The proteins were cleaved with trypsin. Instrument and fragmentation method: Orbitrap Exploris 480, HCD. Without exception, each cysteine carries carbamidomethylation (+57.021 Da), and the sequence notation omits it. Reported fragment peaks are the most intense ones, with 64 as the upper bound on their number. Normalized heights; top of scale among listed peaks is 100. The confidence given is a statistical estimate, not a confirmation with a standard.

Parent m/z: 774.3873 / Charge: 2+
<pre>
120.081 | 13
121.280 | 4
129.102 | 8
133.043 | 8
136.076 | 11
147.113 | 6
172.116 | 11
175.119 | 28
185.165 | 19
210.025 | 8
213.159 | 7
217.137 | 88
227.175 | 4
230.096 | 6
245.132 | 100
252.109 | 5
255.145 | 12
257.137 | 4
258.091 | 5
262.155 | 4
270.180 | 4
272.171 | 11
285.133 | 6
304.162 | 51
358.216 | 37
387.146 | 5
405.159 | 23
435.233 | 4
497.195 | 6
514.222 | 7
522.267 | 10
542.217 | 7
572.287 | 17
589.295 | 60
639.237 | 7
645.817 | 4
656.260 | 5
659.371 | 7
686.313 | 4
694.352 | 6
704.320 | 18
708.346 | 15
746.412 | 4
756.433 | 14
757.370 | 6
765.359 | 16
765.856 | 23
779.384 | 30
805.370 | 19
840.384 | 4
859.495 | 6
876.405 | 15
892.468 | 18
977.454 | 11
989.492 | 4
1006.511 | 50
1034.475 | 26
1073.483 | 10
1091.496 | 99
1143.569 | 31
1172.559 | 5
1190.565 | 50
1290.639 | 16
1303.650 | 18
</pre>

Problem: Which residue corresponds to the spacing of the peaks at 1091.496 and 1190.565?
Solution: Difference 99.069, in line with valine (V) (residue mass 99.068).

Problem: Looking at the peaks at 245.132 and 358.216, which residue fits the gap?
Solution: The residue matching the gap of 113.084 is leucine or isoleucine (L/I), residue mass 113.084.

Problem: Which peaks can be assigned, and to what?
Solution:
* 175.119 = y1 +R
* 304.162 = y2 +E
* 589.295 = y5 +GID
* 704.320 = y6 +N[+0.9840]
* 805.370 = y7 +T
* 876.405 = y8 +A
* 977.454 = y9 +T
* 1034.475 = y10 +G
* 1091.496 = y11 +G
* 1190.565 = y12 +V
* 1303.650 = y13 +I
* 245.132 = b2 +MI
* 358.216 = b3 +I
* 686.313 = y6-18
* 1073.483 = y11-18
* 1172.559 = y12-18
* 217.137 = a2
* 185.165 = int IV-28
* 213.159 = int IV
* 227.175 = int II
* 270.180 = int IVG

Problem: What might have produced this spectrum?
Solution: {"MIIVGGTATN[+0.9840]GIDER": "very high"}

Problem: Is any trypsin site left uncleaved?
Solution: No missed cleavages.

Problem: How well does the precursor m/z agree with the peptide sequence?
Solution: A theoretical m/z of 774.3903 puts the error at -3.9 ppm.